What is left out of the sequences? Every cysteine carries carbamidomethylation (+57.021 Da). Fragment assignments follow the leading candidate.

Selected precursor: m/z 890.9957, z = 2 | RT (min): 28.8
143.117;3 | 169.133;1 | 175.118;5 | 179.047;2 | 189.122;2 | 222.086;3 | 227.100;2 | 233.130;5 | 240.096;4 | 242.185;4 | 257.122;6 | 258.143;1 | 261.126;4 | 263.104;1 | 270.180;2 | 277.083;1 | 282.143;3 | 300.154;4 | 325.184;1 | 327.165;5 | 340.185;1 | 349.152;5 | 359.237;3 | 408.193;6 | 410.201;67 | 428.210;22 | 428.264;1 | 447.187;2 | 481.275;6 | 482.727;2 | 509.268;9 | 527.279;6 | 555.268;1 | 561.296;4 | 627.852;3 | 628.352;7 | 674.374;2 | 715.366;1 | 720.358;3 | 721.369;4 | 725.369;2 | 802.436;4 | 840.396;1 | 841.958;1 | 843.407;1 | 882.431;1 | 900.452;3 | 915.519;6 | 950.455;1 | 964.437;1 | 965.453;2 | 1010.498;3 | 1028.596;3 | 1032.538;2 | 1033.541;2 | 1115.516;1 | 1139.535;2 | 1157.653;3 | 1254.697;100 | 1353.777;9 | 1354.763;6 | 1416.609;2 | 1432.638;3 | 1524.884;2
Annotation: 175.118 [y1], 359.237 [y3], 561.296 [y5], 674.374 [y6], 802.436 [y7], 915.519 [y8], 1028.596 [y9], 1157.653 [y10], 1254.697 [y11], 627.852 [y11^2], 1353.777 [y12], 428.210 [b3], 527.279 [b4], 410.201 [b3-H2O], 509.268 [b4-H2O], 227.100 [int. PE], 300.154 [int. DAL], 340.185 [int. PEI]
Potential peptides:
#1 (ac)-EQKVPEILQLSDALR (fairly high)
#2 EQK(ac)VPEILQLSDALR (very low)
PTMs: acetylation on the N-terminus
Calculated monoisotopic mass: 1779.9731 Da
Share of listed intensity explained: 67%
Cleavages seen: 10 of 14
Neutral mass: 1779.977 Da
Order not shown by the fragments: E1-K3, S11-D12, A13-L14

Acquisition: The sample was obtained from Homo sapiens. Sample details: run type: fraction series; strain: Jurkat; material: cell lysate; extract: ubiquitinated peptides (COFRADIC enrichment); method: Q Exactive. The protease here was trypsin. Fragmentation | HCD.